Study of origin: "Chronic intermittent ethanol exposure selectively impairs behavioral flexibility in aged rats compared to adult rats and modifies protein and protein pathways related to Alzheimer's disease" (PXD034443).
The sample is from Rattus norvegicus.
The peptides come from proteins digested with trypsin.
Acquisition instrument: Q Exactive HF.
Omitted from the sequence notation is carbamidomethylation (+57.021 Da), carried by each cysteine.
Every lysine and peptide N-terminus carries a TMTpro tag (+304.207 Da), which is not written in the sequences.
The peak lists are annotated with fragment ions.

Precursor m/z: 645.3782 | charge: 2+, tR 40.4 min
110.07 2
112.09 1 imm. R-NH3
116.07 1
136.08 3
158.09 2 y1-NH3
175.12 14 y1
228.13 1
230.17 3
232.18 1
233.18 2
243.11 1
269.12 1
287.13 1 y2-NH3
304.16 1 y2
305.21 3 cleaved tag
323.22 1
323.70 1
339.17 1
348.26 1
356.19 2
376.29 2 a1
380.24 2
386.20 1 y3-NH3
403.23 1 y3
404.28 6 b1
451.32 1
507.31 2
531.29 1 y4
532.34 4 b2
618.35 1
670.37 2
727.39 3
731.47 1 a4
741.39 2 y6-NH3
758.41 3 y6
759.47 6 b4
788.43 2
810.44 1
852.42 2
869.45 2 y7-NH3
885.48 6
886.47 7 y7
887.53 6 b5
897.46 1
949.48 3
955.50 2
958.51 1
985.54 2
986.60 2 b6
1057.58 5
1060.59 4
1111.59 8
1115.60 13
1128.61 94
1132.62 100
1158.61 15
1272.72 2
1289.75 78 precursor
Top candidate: VQNLQVER (fairly high, 90%)
Precursor error: -0.4 ppm
Backbone bonds with an ion: 6 of 7
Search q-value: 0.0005
Protein: Calmin (Clmn, A0A8I5ZQ75)
Organism: Rattus norvegicus
Measured neutral mass: 1288.742 Da